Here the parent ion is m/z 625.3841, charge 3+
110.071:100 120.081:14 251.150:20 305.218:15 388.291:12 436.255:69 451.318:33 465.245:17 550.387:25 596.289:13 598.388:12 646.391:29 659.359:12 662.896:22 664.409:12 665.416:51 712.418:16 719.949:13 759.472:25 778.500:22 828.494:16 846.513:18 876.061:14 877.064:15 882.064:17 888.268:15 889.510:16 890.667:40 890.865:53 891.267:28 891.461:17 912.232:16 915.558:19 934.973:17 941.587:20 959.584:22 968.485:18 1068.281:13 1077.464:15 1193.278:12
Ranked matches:
1) [TMTpro]-MPLLSLHLDVK[TMTpro]: 0.99
Modifications: a TMTpro tag on the N-terminus and a TMTpro tag on K11 | Chemical formula: C74[13C]14H150N16[15N]4O21S | Calculated mass: 1873.1356 Da | Matched intensity: 55% | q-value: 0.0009 | Source protein: COMM domain-containing protein 8 (COMMD8, Q9NX08)
Fragment annotation: 451.318 -> y1 | 550.387 -> y2 | 665.416 -> y3 | 778.500 -> y4 | 915.558 -> y5 | 719.949 -> y10^2 | 436.255 -> b1 | 646.391 -> b3 | 759.472 -> b4 | 846.513 -> b5 | 959.584 -> b6 | 712.418 -> b10^2 | 828.494 -> b5-H2O | 941.587 -> b6-H2O | 251.150 -> internal LH | 465.245 -> internal HLDV | 110.071 -> immonium H

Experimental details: Sample from Homo sapiens. Digestion of the proteins employed trypsin. Mass spectrometer Orbitrap Astral, fragmentation HCD.